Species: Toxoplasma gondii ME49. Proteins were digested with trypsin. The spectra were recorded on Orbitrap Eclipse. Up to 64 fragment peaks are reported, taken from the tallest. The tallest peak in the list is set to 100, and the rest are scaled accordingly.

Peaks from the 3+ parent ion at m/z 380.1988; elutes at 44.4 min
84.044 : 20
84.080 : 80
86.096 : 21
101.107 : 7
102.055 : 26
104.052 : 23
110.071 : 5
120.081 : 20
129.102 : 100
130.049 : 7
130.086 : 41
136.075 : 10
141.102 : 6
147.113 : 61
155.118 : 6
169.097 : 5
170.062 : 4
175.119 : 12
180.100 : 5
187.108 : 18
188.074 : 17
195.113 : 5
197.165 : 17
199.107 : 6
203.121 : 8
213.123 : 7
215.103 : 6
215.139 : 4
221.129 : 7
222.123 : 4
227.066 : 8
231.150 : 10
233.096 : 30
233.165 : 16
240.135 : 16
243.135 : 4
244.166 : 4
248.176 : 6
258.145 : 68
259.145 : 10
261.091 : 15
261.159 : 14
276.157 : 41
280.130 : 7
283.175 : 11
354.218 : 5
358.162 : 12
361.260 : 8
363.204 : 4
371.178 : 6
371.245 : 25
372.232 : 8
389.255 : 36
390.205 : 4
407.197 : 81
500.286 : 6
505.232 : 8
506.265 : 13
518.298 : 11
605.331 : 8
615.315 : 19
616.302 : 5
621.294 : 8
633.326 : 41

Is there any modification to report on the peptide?
Nope.

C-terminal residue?
Residue: lysine (K).

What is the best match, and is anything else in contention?
KFLEDVMEK
Conf.: 99%

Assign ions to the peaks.
- 147.11: y1 +K
- 276.16: y2 +E
- 407.20: y3 +M
- 506.27: y4 +V
- 621.29: y5 +D
- 389.26: b3 +KFL
- 518.30: b4 +E
- 633.33: b5 +D
- 129.10: y1-H2O
- 130.09: y1-NH3
- 258.15: y2-H2O
- 259.15: b2-NH3
- 371.25: b3-H2O
- 372.23: b3-NH3
- 500.29: b4-H2O
- 615.32: b5-H2O
- 616.30: b5-NH3
- 101.11: a1
- 248.18: a2
- 361.26: a3
- 605.33: a5
- 187.11: int. DV-CO
- 215.10: int. DV
- 215.14: int. LE-CO
- 233.10: int. ME-CO
- 233.17: int. FL-CO
- 243.14: int. LE
- 261.09: int. ME
- 261.16: int. FL
- 358.16: int. LED
- 390.21: int. FLE
- 505.23: int. FLED
- 84.04: imm(E-H2O)
- 84.08: imm(K-NH3)
- 86.10: imm(L/I)
- 102.06: imm(E)
- 104.05: imm(M)
- 120.08: imm(F)

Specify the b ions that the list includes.
b3, b4 and b5.

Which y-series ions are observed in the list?
y1, y2, y3, y4 and y5.

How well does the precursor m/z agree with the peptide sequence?
Computed m/z 380.1986, giving +0.5 ppm error.